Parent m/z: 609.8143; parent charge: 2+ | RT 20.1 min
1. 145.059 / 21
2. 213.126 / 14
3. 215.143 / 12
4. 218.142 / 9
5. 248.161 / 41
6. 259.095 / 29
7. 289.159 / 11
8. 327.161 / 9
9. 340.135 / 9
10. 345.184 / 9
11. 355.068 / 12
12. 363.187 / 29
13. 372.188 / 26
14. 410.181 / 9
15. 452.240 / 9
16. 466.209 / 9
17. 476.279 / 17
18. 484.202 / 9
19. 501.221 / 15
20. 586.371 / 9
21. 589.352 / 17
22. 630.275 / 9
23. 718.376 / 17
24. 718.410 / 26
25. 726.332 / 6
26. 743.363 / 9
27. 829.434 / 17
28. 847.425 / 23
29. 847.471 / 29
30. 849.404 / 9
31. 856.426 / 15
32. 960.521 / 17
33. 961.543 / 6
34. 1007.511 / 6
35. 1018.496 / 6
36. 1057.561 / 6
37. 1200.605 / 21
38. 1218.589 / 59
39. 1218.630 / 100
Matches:
1. SGNLQ[Deamidated]ELIDTK, probability 99%
Modifications: deamidation on Q5
Chemical formula: C51H87N13O21
Calculated mass: 1217.6139 Da
Precursor error: +0.1 ppm
Intensity explained: 63%
Backbone bonds with an ion: 8 of 10
Precursor neutral mass: 1217.614 Da
Order not shown by the fragments: S1-G2, T10-K11
Labelled peaks: b2+ 145.059; y2+ 248.161; b3+ 259.095; y3-H2O+ 345.184; y3+ 363.187; b4+ 372.188; y4+ 476.279; b5-NH3+ 484.202; b5+ 501.221; y5+ 589.352; b6+ 630.275; y6+ 718.410; b7-NH3+ 726.332; b7+ 743.363; y7-H2O+ 829.434; y7+ 847.425; b8+ 856.426; y8+ 960.521; y9-NH3+ 1057.561; p+ 1218.630

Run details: The study checks expression of a recombinant fusion protein (MPB70 C-terminal region with the SARS-CoV-2 spike receptor-binding domain) in Mycobacterium bovis BCG. Culture filtrate and cell lysate of parental BCG and recombinant BCG 70C-RBD were separated by SDS-PAGE, and bands near 40 and 60 kDa were analysed by LC-MS/MS. Conditions of this sample: organism: Mycobacterium bovis BCG; medium: Sauton medium; extract: SDS-PAGE gel band, in-gel trypsin digest. Protein cleavage by trypsin. Instrument for these spectra: TripleTOF 5600.